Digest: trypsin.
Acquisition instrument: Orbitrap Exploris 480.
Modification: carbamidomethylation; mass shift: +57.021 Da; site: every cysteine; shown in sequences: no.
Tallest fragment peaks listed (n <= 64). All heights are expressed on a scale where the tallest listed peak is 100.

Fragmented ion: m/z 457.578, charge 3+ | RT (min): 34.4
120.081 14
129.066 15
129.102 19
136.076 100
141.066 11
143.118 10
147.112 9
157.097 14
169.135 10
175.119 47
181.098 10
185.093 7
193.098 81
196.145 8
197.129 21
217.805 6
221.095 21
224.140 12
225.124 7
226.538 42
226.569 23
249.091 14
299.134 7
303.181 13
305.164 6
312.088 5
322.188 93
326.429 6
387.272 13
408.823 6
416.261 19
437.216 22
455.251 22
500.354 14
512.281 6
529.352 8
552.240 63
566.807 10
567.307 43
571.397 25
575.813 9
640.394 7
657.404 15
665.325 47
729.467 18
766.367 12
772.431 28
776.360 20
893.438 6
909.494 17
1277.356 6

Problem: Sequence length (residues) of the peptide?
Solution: Residues: 11.

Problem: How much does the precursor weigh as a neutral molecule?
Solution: Mass (neutral) 1369.712 Da, computed as (m/z − 1.00728) × 3.

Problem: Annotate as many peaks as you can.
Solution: 136.076 [Imm-Y]; 175.119 [y1]; 193.098 [a2]; 221.095 [b2]; 303.181 [y2]; 416.261 [y3]; 455.251 [y7²⁺]; 529.352 [y4]; 566.807 [y9-H2O²⁺]; 567.307 [y9-NH3²⁺]; 575.813 [y9²⁺]; 657.404 [y5]; 772.431 [y6]; 909.494 [y7]

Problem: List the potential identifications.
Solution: GYQLHDQILQR, 99%
Likely also present: ADGTALVIR, 2+, precursor 458.27. Ions: 387.272 [y3]; 500.354 [y4]; 571.397 [y5]; 729.467 [y7]